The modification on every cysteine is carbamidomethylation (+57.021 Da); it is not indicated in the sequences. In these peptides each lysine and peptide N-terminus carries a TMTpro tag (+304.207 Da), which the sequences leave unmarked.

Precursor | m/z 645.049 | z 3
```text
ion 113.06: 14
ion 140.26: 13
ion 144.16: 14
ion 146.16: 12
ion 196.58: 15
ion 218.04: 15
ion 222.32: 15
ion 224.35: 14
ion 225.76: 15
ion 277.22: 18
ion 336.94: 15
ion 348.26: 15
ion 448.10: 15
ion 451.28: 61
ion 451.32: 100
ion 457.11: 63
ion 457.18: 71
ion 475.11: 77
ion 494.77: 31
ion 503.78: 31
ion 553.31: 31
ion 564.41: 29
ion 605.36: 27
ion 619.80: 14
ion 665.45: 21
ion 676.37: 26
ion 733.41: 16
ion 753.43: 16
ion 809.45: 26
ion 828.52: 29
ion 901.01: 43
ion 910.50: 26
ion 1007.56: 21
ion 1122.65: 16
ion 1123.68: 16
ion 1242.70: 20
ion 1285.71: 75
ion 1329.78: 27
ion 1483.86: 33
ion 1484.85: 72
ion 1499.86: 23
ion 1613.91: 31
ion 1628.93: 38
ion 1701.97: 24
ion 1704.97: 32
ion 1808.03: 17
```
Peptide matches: {"EGPFGTLVYTIK": "firm, 99%"}
Modifications: only the fixed ones
Theoretical neutral mass: 1932.1217 Da
Cleavages seen: 8 of 11
Source protein: Metalloproteinase inhibitor 3 (TIMP3, P35625)
Measured neutral mass: 1932.125 Da
Order not shown by the fragments: G2-P3, F4-G5, L7-V8
Peak assignments:
mz,ion
451.28,c1
451.32,y1
564.41,y2
605.36,c3
665.45,y3
809.45,c5
828.52,y4
910.50,c6
1122.65,c8
1285.71,c9
1329.78,z9
1483.86,z11
1499.86,y11

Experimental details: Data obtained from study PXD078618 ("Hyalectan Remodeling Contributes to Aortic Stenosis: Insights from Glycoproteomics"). Source organism: Homo sapiens. Proteolysis was carried out with trypsin. How were the spectra acquired? On Orbitrap Ascend, using EThcD.